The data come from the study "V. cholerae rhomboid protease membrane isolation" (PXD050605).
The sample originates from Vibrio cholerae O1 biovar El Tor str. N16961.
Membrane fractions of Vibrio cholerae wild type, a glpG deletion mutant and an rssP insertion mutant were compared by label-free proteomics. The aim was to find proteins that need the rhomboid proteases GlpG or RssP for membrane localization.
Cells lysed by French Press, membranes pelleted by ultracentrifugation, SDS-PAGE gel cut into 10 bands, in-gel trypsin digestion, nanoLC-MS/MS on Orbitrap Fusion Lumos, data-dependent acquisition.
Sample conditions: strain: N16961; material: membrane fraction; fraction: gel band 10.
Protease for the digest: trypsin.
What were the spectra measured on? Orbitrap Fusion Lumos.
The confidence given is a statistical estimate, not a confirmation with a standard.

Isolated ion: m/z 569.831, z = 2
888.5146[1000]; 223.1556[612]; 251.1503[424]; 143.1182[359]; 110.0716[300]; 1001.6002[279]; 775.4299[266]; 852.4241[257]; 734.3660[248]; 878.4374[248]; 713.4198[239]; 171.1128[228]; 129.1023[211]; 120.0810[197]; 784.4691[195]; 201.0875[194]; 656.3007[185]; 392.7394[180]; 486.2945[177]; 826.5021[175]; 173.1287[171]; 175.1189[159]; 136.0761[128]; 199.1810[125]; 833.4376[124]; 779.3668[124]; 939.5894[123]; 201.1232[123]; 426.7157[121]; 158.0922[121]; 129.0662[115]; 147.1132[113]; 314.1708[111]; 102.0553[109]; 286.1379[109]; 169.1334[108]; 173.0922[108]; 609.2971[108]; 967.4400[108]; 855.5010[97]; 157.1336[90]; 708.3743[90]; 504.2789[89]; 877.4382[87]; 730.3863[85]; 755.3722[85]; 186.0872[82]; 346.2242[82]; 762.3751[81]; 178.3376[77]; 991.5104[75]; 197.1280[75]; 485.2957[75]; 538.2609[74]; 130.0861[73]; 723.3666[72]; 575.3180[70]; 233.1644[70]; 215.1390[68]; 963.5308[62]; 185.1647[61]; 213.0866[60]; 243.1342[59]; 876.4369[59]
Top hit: HIISIAELSR
Conf.: 0.99
Chemical formula: C50H87N15O15
Share of listed intensity explained: 36%
Bonds covered: 6 of 9
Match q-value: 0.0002
Source protein: Aspartate carbamoyltransferase catalytic subunit (pyrB, Q9KP66)
Residues: 9-18
Precursor neutral mass: 1137.647 Da
Order not fixed by the main ion series: S4-I5, E7-S9
Ions assigned: immonium E (102.0553), immonium H (110.0716), y(1)-17 (158.0922), y(1) (175.1189), a(2) (223.1556), b(2) (251.1503), internal-IAE (314.1708), b(3)-18 (346.2242), y(4) (504.2789), y(5) (575.3180), y(7) (775.4299), y(8) (888.5146), y(9) (1001.6002)